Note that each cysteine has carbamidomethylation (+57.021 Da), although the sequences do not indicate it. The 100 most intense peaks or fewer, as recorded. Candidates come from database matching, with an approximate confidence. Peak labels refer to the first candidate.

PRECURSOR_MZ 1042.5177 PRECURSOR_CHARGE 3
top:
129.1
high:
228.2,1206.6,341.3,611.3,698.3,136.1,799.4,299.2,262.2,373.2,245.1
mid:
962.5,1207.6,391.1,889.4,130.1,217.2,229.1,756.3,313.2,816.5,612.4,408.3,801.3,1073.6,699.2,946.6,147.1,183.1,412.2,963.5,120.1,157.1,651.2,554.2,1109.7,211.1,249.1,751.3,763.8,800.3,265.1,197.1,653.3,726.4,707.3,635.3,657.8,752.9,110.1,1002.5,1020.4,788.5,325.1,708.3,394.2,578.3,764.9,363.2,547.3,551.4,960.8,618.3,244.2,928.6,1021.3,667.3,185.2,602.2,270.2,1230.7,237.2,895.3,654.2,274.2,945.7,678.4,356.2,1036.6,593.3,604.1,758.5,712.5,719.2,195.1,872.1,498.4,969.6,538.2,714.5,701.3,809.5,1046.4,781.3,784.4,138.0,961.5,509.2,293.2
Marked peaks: 120.1 is Imm-F, 129.1 is y1-H2O+, 136.1 is Imm-Y, 147.1 is y1+, 211.1 is b2-NH3+, 228.2 is b2+, 245.1 is y2-NH3+, 262.2 is y2+, 299.2 is b3+, 373.2 is y3-H2O+, 391.1 is y3+, 412.2 is b4+, 554.2 is y4+, 611.3 is y5+, 612.4 is y5+ isotope, 698.3 is y6+, 699.2 is y6+ isotope, 799.4 is y7+, 962.5 is y8+, 963.5 is y8+ isotope, 1073.6 is b18-H2O++, 1206.6 is y10+, 1207.6 is y10+ isotope
ID: VKAIYDIERPDLITYEPFYTSGYEDK
Estimated confidence: confident, 99%
Modified residues: none | Elemental formula: C145H213N31O46 | Theoretical neutral mass: 3124.5281 Da | Error: +1.0 ppm | From protein: Actin-binding LIM protein 1 (Ablim1, Q8K4G5) | Residues whose order the peaks leave open: V1-K2, Y5-E16, P17-F18

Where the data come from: Organism: Mus musculus. Protein cleavage by trypsin. Fragments were measured at unit resolution, so match them within 0.5 m/z.